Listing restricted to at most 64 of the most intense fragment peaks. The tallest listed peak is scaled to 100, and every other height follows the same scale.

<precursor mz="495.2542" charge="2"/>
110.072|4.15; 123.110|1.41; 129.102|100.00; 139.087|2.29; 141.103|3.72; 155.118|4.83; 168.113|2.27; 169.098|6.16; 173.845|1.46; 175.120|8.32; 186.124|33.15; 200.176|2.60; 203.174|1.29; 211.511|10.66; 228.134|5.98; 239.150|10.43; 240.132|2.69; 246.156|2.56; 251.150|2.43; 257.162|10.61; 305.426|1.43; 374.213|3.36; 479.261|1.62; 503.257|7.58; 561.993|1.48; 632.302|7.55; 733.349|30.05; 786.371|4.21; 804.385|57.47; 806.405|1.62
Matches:
  GKATEEQAR (0.99)
Theoretical neutral mass: 988.4938 Da; Mass error: +0.1 ppm; Cleavages seen: 7 of 8; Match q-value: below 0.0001; Protein: Phosphate acetyltransferase (pta, P39646); Residues: 91-99; Protein's organism: Bacillus subtilis; Neutral mass: 988.494 Da; Order taken from the database: G1-K2
Explained peaks: 175.120 y1, 246.156 y2, 374.213 y3, 503.257 y4, 632.302 y5, 733.349 y6, 804.385 y7, 186.124 b2, 257.162 b3, 786.371 y7-H2O, 168.113 b2-H2O, 169.098 b2-NH3, 239.150 b3-H2O, 240.132 b3-NH3

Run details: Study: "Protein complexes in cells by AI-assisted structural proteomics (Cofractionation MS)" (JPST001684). Sample: Bacillus subtilis subsp. subtilis str. 168. Conditions of this sample: strain: 168. Peptides were produced with trypsin as the protease. Spectrometer: Q Exactive.